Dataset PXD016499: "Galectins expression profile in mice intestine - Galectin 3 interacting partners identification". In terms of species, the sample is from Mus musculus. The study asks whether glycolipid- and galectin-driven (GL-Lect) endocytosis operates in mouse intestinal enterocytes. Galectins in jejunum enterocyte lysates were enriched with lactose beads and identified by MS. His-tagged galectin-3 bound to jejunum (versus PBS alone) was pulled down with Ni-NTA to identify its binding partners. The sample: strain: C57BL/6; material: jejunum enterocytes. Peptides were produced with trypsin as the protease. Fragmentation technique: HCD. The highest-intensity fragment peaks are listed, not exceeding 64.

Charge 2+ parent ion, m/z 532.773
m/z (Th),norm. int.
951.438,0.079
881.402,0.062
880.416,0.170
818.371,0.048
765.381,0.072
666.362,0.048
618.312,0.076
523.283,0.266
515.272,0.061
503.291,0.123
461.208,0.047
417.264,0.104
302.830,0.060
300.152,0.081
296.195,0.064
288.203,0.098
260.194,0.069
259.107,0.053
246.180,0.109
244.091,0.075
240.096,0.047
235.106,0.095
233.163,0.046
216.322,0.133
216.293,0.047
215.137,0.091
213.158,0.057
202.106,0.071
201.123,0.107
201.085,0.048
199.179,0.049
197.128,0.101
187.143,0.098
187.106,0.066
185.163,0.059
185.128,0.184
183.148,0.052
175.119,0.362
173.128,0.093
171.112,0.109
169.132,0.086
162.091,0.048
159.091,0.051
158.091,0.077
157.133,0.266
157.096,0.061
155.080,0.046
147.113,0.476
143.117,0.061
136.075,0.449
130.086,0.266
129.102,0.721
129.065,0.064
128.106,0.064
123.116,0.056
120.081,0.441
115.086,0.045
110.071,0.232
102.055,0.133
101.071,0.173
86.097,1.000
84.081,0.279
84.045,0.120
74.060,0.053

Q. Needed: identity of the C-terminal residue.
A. Arginine, R.

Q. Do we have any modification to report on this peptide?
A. None to report.

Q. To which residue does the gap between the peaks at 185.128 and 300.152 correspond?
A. For a gap of 115.024, the match is aspartate (D), with residue mass 115.027.

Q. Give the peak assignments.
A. imm Q-NH3 (84.045); imm L/I (86.097); imm Q (101.071); imm F (120.081); a2 (157.133); y1-NH3 (158.091); y1 (175.119); b2 (185.128); y2 (288.203); b3 (300.152); y4 (503.291); y5 (618.312); y6 (765.381); y7 (880.416); y8 (951.438)

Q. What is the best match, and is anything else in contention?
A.
1. LADFDQSIR - 99%

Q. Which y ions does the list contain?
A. y1, y2, y4, y5, y6, y7 and y8.